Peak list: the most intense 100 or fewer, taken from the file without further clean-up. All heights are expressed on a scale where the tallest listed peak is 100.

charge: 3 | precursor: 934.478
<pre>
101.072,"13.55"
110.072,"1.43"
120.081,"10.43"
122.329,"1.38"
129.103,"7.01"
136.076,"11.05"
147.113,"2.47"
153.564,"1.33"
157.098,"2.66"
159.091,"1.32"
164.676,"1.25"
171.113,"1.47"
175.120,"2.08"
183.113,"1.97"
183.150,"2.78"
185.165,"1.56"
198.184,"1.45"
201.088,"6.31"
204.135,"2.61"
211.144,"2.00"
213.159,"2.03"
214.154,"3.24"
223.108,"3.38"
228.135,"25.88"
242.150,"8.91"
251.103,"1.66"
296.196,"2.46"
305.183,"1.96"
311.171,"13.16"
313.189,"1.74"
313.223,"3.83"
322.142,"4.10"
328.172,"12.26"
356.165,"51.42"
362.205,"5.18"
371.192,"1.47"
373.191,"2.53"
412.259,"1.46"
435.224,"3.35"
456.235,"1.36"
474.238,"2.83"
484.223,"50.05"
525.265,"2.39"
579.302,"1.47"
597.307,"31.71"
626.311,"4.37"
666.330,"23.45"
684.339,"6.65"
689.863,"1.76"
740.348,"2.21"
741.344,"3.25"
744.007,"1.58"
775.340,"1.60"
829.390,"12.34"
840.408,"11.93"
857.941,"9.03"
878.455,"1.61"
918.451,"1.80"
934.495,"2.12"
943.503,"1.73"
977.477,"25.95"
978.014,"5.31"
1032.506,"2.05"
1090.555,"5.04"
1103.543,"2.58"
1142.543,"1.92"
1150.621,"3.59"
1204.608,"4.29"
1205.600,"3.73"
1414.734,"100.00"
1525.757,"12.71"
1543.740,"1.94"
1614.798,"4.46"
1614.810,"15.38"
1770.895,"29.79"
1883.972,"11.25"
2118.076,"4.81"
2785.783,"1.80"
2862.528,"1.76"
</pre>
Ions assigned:
147.113  y1 +K
204.135  y2 +G
305.183  y3 +T
362.205  y4 +G
525.265  y5 +Y
626.311  y6 +T
741.344  y7 +D
840.408  y8 +V
977.477  y9 +H
1090.555  y10 +I
1204.608  y11 +N
1414.734  y13 +PL
1614.810  y15 +AE
1770.895  y17 +GV
1883.972  y18 +I
978.014  y19(2+) +A
2118.076  y20 +Y
356.165  b3 +C(pyrocam)LV
484.223  b4 +Q
597.307  b5 +L
684.339  b6 +S
918.451  b8 +YA
129.103  y1-H2O
1525.757  y14-H2O
1150.621  y22-H2O(2+)
579.302  b5-H2O
666.330  b6-H2O
829.390  b7-H2O
328.172  a3
157.098  internal GV
171.113  internal IG
183.150  internal PL-CO
185.165  internal LV-CO
201.088  internal AE
211.144  internal PL
213.159  internal LV
214.154  internal QL-CO
223.108  internal SY-CO
228.135  internal VQ
242.150  internal QL
251.103  internal SY
322.142  internal SYA
435.224  internal LSYA
101.072  imm Q
110.072  imm H
136.076  imm Y
Peptide call: C(pyrocam)LVQLSYAIGVAEPLNIHVDTYGTGK (more likely than not)
Observed mass: 2800.412 Da

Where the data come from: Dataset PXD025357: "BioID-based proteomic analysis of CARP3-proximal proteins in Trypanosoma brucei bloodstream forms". Derived from Trypanosoma brucei. Sample details: material: cells; time: bloodstream form. Protein cleavage by trypsin. Analysis was carried out on Q Exactive. These are deconvoluted peaks, so an ion of higher charge, the precursor included, can appear at its 1+ m/z.